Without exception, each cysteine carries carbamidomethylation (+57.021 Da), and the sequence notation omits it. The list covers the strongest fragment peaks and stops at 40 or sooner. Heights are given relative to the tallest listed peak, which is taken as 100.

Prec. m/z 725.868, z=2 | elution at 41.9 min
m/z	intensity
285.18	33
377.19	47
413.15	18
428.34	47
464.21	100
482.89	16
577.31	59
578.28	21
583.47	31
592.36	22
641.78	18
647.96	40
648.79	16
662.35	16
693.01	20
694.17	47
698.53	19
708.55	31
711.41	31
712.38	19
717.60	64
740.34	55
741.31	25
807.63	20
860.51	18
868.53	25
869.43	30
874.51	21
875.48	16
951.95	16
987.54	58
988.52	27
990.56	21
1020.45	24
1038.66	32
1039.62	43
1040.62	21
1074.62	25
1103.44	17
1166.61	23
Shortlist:
- GVQQGLQYLSSDR [99%]
Formula: C61H99N19O22
Theoretical neutral mass: 1449.7212 Da
Share of listed intensity explained: 58%
Bond coverage: 8 of 12
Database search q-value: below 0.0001
Source protein: Elongation factor 4 (lepA, U1FA64)
Residues: 438-450
Taxon: Cutibacterium granulosum
Observed mass: 1449.721 Da
Residues whose order the peaks leave open: G1-V2, G5-L6, S11-R13
What each peak is:
- 377.19: y3
- 464.21: y4
- 577.31: y5
- 740.34: y6
- 868.53: y7
- 1038.66: y9
- 1166.61: y10
- 647.96: y11^2+
- 285.18: b3
- 413.15: b4
- 583.47: b6
- 711.41: b7
- 874.51: b8
- 987.54: b9
- 1074.62: b10
- 1020.45: y9-18
- 578.28: y5 isotope
- 712.38: b7 isotope
- 741.31: y6 isotope
- 988.52: b9 isotope

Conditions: The sample derives from Cutibacterium granulosum DSM 20700. The protease used was trypsin. Fragment spectra were generated by CID and measured on Orbitrap Fusion Lumos. Fragment m/z values are accurate only to about 0.5.